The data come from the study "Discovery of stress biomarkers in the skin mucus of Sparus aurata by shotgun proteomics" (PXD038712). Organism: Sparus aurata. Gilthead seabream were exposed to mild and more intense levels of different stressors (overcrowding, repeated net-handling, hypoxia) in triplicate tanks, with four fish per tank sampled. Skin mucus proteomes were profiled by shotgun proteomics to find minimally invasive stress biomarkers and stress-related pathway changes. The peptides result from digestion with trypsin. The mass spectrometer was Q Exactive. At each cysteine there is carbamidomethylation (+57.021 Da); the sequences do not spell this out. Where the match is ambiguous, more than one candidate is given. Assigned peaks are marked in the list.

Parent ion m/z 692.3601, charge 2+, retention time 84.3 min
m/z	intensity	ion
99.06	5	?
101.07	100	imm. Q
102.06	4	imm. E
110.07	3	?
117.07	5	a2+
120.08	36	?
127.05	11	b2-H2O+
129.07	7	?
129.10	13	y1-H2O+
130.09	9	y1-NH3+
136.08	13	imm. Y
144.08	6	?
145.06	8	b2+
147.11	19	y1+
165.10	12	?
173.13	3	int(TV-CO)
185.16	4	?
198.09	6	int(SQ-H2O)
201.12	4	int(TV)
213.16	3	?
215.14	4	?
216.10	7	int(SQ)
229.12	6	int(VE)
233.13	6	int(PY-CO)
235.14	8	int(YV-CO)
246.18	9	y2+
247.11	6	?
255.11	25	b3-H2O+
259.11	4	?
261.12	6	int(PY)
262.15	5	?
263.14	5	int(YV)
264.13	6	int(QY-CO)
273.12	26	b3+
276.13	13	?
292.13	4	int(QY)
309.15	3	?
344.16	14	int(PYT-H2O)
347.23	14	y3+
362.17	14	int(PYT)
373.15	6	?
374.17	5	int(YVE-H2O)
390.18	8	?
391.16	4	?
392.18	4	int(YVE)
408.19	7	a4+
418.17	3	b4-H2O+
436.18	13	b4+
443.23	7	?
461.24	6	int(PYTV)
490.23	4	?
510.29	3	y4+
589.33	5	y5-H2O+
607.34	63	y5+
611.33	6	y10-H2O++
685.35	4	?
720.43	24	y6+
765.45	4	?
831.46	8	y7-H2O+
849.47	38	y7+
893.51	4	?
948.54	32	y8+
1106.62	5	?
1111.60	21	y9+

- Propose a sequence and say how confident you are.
  1) GSQYVELPYTVK [very strong]

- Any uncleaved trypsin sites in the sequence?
  No site was missed.